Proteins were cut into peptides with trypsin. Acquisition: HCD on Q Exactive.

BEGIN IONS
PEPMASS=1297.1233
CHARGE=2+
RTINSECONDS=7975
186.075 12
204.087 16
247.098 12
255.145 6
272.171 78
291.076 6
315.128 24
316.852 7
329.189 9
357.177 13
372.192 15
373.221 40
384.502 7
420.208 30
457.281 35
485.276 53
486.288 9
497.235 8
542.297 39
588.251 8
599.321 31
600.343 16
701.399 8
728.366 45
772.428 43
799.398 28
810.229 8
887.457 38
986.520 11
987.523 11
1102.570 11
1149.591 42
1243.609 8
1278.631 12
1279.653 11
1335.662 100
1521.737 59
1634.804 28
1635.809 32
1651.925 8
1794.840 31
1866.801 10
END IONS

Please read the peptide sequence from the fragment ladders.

Charge 2+ and m/z 1297.1233 put the neutral mass of the precursor at 2592.232 Da.

From a start of water plus a proton (19.018), the y ions read from the C-terminal end:
y2 272.171: +253.153 = possibly P + R (order not shown)
y3 373.221: +101.050 = T
y5 600.343: +227.122 = possibly A + R, or L/I + N, or Q + V (order not shown)
y6 701.399: +101.056 = T
y7 772.428: +71.029 = A
y8 887.457: +115.029 = D
y9 986.520: +99.063 = V
y10 1149.591: +163.071 = Y
y11 1278.631: +129.040 = E
y12 1335.662: +57.031 = G
y13 1521.737: +186.075 = W
y14 1634.804: +113.067 = L/I
y15 1794.840: +160.036 = C(+57.02)
Interval from the last y ion to the full peptide (MH+): 798.40 = unidentified residues

b series, reading in from the N-terminus, initial value a proton (1.007):
b? 372.192: +371.185 = unidentified residues
b? 485.276: +113.084 = L/I
b? 542.297: +57.021 = G
b? 599.321: +57.024 = G
b? 728.366: +129.045 = E
b? 799.398: +71.032 = A

These steps get as far as {371.185}LGGEAC[Carbamidomethyl]LWGEYVDAT{227.122}T{253.153}, leaving the gaps open. L stands for leucine or isoleucine, which have the same mass.

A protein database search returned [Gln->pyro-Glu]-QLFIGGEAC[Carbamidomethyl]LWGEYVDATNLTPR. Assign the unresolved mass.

[Gln->pyro-Glu]-QLF accounts for the 371.185 gap (calc. 371.185).
NL accounts for the 227.122 gap (calc. 227.127).
PR accounts for the 253.153 gap (calc. 253.154).
Whole peptide: calculated 2592.232 Da, measured 2592.232.

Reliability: almost certain, 99%
Assignments: y2-17 at 255.145, y2 at 272.171, int. GGEA at 315.128, int. IGGE at 357.177, b3 at 372.192, y3 at 373.221, a4 at 457.281, b4 at 485.276, b5 at 542.297, b6 at 599.321, y5 at 600.343, y6 at 701.399, b7 at 728.366, y7 at 772.428, b8 at 799.398, y8 at 887.457, y9 at 986.520, y9+i at 987.523, y10 at 1149.591, y11 at 1278.631, y12 at 1335.662, y13 at 1521.737, y14 at 1634.804, y14+i at 1635.809, y15 at 1794.840